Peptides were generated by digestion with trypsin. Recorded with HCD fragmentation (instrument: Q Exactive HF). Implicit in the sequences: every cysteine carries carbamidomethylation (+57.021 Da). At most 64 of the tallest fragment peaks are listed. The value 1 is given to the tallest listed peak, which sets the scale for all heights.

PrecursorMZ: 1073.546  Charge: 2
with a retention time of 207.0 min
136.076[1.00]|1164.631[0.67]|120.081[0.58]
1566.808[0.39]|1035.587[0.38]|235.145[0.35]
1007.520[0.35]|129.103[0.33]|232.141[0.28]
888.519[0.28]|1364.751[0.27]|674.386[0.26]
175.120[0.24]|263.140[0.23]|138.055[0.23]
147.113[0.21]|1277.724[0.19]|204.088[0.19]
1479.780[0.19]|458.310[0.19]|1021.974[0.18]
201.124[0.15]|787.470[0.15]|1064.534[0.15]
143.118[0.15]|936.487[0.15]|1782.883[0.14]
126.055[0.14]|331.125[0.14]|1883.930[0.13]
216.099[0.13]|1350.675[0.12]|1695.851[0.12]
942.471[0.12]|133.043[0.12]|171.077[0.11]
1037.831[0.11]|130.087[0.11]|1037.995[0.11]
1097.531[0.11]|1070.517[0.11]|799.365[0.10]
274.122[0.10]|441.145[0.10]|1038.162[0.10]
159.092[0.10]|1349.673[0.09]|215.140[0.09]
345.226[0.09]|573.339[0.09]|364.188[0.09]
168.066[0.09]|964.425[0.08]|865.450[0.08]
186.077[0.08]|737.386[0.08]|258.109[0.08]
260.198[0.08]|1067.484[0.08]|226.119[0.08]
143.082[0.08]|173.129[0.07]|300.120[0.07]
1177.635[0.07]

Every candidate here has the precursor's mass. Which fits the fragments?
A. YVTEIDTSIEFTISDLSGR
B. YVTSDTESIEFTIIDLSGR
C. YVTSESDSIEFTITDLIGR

Pick C, YVTSESDSIEFTITDLIGR.

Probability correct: 99%
Peak assignments: immonium Y at 136.08, y10 at 1164.63, immonium F at 120.08, y14 at 1566.81, y9 at 1035.59, a2 at 235.15, y2 at 232.14, y8 at 888.52, y12 at 1364.75, y6 at 674.39, y1 at 175.12, b2 at 263.14, y11 at 1277.72, y13 at 1479.78, y4 at 458.31, internal-VT at 201.12, y7 at 787.47, parent-H2O^2 at 1064.53, y16 at 1782.88, y17 at 1883.93, y15 at 1695.85, y17^2 at 942.47, internal-TI at 215.14, y3 at 345.23, y5 at 573.34, b3 at 364.19, b9-H2O at 964.43, internal-VT-CO at 173.13